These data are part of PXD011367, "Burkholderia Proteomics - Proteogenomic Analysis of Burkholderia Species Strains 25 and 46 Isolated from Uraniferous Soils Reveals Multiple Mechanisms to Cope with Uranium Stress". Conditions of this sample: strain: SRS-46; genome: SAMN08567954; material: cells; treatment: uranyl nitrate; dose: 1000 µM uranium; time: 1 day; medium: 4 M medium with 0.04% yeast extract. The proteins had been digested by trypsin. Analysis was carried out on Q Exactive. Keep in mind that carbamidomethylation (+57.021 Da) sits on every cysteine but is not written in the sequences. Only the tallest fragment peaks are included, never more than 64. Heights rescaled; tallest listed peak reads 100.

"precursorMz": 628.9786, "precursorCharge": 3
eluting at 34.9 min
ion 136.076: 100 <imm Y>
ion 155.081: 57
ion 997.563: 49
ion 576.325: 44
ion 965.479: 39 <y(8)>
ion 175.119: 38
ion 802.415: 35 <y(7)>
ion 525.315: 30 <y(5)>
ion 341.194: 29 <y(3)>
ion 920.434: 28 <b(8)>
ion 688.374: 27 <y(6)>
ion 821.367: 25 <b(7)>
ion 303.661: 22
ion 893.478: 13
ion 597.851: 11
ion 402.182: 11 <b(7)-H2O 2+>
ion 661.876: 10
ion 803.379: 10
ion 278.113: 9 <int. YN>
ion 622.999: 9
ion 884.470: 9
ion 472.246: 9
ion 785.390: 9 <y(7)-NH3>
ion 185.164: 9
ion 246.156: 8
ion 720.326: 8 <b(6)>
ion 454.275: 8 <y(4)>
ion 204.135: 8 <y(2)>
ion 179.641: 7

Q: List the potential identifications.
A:
1. LKESM[Oxidation]DTVYNYALHGK | 99%

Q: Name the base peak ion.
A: At m/z 136.076: imm Y, corresponding to the immonium ion of tyrosine.